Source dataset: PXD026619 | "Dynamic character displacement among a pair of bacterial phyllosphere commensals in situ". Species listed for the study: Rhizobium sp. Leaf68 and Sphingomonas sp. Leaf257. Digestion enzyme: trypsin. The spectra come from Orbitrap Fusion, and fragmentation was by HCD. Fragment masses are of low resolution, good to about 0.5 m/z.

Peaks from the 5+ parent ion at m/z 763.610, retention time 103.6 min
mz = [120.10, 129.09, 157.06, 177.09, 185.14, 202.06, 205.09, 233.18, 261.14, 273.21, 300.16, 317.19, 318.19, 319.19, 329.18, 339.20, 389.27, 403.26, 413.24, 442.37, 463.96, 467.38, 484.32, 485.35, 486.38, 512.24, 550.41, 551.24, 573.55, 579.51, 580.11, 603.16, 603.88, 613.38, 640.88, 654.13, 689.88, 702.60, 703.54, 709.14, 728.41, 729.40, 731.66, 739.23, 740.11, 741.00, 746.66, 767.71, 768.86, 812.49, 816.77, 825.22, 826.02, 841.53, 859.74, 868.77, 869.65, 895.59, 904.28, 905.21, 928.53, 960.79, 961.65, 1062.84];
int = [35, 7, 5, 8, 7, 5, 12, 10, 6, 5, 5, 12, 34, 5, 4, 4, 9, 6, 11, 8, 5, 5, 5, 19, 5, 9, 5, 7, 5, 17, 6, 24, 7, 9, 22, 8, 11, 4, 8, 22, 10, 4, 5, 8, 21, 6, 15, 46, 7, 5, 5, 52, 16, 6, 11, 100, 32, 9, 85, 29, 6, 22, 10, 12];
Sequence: NKGIAEDLSSFSNDVLGFLASN[Deamidated]GAVRPAVAGAAKPAAVK - 0.90
Chemical formula: C168H273N47O54
Calculated monoisotopic mass: 3813.0061 Da
Share of listed intensity explained: 67%
Observed mass: 3813.014 Da
Matched peaks:
  868.77 y19^2+
  904.28 y20^2+
  825.22 y18^2+
  767.71 y17^2+
  120.10 imm. F
  603.16 y20^3+
  960.79 y21^2+
  640.88 y21^3+
  709.14 y23^3+
  740.11 b14^2+
  485.35 y5
  579.51 y19^3+
  746.66 y24^3+
  317.19 y3
  1062.84 y23^2+
  859.74 y19-H2O^2+
  413.24 b4
  689.88 y22^3+
  728.41 b7
  613.38 y6 or b6
  442.37 y10^2+
  654.13 y14^2+
  703.54 y15^2+
  129.09 y1-H2O
  841.53 b8
  928.53 b9
  300.16 b3
  812.49 y9
  486.38 y5 isotope
  484.32 b5
  729.40 b7 isotope